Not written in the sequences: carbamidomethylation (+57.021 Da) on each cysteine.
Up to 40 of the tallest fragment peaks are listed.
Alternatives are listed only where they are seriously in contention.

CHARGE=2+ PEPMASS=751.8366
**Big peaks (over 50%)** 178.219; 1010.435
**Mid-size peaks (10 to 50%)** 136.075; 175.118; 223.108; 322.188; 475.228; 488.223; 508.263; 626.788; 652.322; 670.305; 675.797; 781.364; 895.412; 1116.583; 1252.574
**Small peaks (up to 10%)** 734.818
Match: YSK[GG]DNEGSWFR - firm
PTMs: a diglycine remnant of ubiquitin on K3; Share of listed intensity explained: 78%; Observed mass: 1501.659 Da; Specificity: one end was not made by the enzyme; Residues whose order the peaks leave open: G7-S8
Ion assignments: 175.118 y1 | 322.188 y2 | 508.263 y3 | 652.322 y5 | 781.364 y6 | 895.412 y7 | 1010.435 y8 | 1252.574 y9 | 626.788 y9++ | 670.305 y10++ | 475.228 b3-H2O | 223.108 a2 | 136.075 immonium Y

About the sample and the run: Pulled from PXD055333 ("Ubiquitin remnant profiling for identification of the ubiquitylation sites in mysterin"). This sample is of Homo sapiens origin. Recorded for this sample: strain: HEK293T; material: cells; genotype: mysterin RING finger mutant (H4014N) overexpression; extract: K-ε-GG ubiquitin remnant peptide enrichment. Protease: trypsin. Mass spectrometer Orbitrap Fusion Lumos, fragmentation HCD.